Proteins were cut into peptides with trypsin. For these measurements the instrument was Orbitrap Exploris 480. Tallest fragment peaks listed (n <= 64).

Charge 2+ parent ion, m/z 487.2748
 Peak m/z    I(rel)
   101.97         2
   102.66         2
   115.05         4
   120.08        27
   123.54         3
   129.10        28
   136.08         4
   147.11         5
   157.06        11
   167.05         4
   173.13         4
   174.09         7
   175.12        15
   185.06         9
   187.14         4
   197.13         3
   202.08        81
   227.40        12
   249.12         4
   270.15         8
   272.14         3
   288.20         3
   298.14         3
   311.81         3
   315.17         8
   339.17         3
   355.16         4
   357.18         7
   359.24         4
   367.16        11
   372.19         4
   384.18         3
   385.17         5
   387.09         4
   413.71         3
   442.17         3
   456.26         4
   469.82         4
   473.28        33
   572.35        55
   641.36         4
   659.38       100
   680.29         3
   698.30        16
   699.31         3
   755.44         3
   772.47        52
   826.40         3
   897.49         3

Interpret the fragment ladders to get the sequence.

The neutral mass is 972.535 Da for the 2+ precursor at m/z 487.2748.

y series, read from the C-terminus, starting from water plus a proton (19.018):
y1 175.12: +156.10 = R
y2 288.20: +113.08 = L/I
y3 359.24: +71.04 = A
y4 473.28: +114.04 = N
y5 572.35: +99.07 = V
y6 659.38: +87.03 = S
y7 772.47: +113.09 = L/I
Last y ion to whole peptide (MH+): 201.07 = a gap (could be N + S, in either order)

b series, read from the N-terminus, starting from a proton (1.007):
b2 202.08: +201.07 = a gap (could be N + S, in either order)
b3 315.17: +113.09 = L/I

Partial sequence: (201.07 Da)LSVNALR. Leu and Ile weigh the same, so both are written L.

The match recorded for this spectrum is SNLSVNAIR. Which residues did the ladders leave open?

SN accounts for the 201.07 gap (calc. 201.075).
Calculated mass 972.535 Da; observed 972.535 Da.

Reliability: firm
Interpreted peaks: a2 (174.09), y1 (175.12), b2-NH3 (185.06), b2 (202.08), y2 (288.20), b3-NH3 (298.14), b3 (315.17), y3 (359.24), int SVNA (372.19), b4-H2O (384.18), b4-NH3 (385.17), y4-NH3 (456.26), y4 (473.28), y5 (572.35), y6 (659.38), y7-NH3 (755.44), y7 (772.47)